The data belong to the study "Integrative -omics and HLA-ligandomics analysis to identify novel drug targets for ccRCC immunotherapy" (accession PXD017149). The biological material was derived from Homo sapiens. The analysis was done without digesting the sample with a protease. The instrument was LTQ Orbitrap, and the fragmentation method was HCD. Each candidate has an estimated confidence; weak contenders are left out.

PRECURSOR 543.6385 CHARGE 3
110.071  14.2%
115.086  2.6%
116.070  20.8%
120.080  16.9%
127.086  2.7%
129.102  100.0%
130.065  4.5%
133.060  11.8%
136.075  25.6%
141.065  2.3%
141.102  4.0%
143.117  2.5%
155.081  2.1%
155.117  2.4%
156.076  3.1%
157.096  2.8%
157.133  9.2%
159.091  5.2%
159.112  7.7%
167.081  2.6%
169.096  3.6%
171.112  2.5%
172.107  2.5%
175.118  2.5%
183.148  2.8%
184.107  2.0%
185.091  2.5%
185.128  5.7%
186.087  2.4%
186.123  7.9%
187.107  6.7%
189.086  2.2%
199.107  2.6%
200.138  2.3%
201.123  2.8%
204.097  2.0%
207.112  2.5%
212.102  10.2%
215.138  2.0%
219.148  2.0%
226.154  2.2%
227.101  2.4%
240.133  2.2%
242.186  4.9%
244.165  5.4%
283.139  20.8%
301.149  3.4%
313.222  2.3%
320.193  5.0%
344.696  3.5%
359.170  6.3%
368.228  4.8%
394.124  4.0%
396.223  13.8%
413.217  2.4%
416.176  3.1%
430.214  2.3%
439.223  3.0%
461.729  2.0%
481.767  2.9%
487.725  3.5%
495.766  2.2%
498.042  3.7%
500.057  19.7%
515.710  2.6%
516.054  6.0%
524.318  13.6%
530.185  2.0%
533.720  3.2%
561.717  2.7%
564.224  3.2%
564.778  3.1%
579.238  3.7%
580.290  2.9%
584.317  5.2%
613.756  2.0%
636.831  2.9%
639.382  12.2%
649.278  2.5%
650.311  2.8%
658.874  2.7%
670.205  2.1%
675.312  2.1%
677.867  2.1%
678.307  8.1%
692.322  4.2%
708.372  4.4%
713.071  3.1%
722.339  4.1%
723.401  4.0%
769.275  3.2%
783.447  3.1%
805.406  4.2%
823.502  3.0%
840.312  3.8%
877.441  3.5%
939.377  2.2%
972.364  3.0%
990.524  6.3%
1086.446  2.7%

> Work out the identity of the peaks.
y1	116.070
Imm-Y	136.075
b2-NH3	169.096
b2	186.123
y2-H2O	226.154
y2	244.165
b3-H2O	283.139
b3	301.149
int KAL	313.222
y6++	320.193
int DDY	394.124
int LPGQ	396.223
b4	416.176
b8-H2O++	430.214
b8++	439.223
b9++	495.766
int PGQLK	524.318
b5	579.238
b12++	636.831
y6	639.382
a6	650.311
b6	678.307
y8	823.502
b8	877.441
b9	990.524

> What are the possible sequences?
  GKDDYVKALPGQLKP (prob. 0.99)

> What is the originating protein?
Glutathione S-transferase P (GSTP1, P09211), residues 115 to 129.

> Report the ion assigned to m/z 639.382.
m/z 639.382 = y6; the last 6 residues (PGQLKP), charge 1+.

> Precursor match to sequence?
A theoretical m/z of 543.6384 puts the error at +0.2 ppm.

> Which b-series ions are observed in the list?
b2, b3, b4, b5, b6, b8, b9 and b12.